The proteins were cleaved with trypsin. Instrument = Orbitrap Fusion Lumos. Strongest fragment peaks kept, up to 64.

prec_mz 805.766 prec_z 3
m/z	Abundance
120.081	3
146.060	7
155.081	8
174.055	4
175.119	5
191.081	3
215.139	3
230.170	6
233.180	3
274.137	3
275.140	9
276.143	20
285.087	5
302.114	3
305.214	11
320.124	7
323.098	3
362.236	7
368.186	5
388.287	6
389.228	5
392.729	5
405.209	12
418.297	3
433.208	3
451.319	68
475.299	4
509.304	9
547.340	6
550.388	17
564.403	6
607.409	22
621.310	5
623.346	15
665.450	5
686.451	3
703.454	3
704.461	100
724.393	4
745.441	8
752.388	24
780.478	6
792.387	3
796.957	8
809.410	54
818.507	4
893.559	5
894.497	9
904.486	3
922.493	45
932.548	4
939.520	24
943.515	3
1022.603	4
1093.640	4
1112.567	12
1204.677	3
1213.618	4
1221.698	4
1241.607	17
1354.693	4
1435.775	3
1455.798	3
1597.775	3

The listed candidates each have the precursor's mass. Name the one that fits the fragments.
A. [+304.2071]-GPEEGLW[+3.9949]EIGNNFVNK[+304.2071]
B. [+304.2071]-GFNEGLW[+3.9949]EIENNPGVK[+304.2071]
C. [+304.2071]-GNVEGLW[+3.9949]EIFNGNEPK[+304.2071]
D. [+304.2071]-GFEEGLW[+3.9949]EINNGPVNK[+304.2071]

B

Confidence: 90%
Explained peaks: Imm-F (120.081), internal PG (155.081), internal W[+3.9949]E-H2O (302.114), whole tag (305.214), internal W[+3.9949]E (320.124), b1 (362.236), internal LW[+3.9949]E (433.208), y1 (451.319), b2 (509.304), y2 (550.388), y3 (607.409), b3 (623.346), y4-H2O (686.451), y4 (704.461), a4 (724.393), b4 (752.388), b5-NH3 (792.387), b5 (809.410), y5 (818.507), a6 (894.497), b6-H2O (904.486), b6 (922.493), y6 (932.548), b7 (1112.567), a8 (1213.618), b8 (1241.607), b9 (1354.693), b11 (1597.775)